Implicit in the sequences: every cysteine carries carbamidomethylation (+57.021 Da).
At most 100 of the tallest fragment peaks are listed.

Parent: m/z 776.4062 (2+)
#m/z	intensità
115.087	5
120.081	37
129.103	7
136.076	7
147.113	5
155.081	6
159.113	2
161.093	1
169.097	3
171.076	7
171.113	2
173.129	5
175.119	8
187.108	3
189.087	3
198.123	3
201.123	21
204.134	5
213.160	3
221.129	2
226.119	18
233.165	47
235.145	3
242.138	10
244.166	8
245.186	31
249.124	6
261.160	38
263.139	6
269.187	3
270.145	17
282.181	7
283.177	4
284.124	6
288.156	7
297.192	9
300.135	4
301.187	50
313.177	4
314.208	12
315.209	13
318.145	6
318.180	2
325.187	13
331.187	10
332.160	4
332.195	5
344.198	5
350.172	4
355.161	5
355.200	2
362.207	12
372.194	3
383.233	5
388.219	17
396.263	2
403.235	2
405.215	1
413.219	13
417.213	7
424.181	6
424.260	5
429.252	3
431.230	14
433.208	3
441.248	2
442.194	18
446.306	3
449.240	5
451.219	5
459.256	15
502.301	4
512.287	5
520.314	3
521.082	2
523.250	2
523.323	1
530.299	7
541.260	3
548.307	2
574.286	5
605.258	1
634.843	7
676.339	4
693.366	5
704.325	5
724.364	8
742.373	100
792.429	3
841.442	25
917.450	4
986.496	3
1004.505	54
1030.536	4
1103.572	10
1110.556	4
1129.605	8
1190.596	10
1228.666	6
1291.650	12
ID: LFTSVYVPADASPGK, probability 99%
Modified residues: none
Molecular formula: C72H110N16O22
Calculated monoisotopic mass: 1550.7981 Da
Error: -0.1 ppm
Backbone bonds with an ion: 12 of 14
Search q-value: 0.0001
Protein match: Hydrolase, CocE/NonD family (MXAN_3810, Q1D5T1)
Position in protein: 62-76
Peaks accounted for:
y1 147.113
y2 204.134
y3 301.187
y4 388.219
y5 459.256
y6 574.286
y8 742.373
y9 841.442
y10 1004.505
y11 1103.572
y12 1190.596
y13 1291.650
b2 261.160
b3 362.207
b4 449.240
b5 548.307
y1-H2O 129.103
y2-NH3 187.108
y3-H2O 283.177
y5-H2O 441.248
y8-H2O 724.364
y10-H2O 986.496
b3-H2O 344.198
b4-H2O 431.230
b5-H2O 530.299
b6-H2O 693.366
b7-H2O 792.429
a2 233.165
a5 520.314
internal-PG 155.081
internal-TS-CO 161.093
internal-PA 169.097
internal-TS-H2O 171.076
internal-TS 189.087
internal-FT-CO 221.129
internal-VY-CO 235.145
internal-FT 249.124
internal-VY 263.139
internal-TSV-H2O 270.145
internal-PAD 284.124
internal-TSV 288.156
internal-SVY-H2O 332.160
internal-SVY 350.172
internal-PADA 355.161
internal-PADAS 442.194
internal-TSVY 451.219
imm(F) 120.081
imm(Y) 136.076

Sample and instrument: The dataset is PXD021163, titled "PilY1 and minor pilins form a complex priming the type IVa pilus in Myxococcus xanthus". The sample material stems from Myxococcus xanthus DK 1622. Sample conditions: strain: DK1622 derivative. The enzyme used for digestion was trypsin. Data were collected on Q Exactive.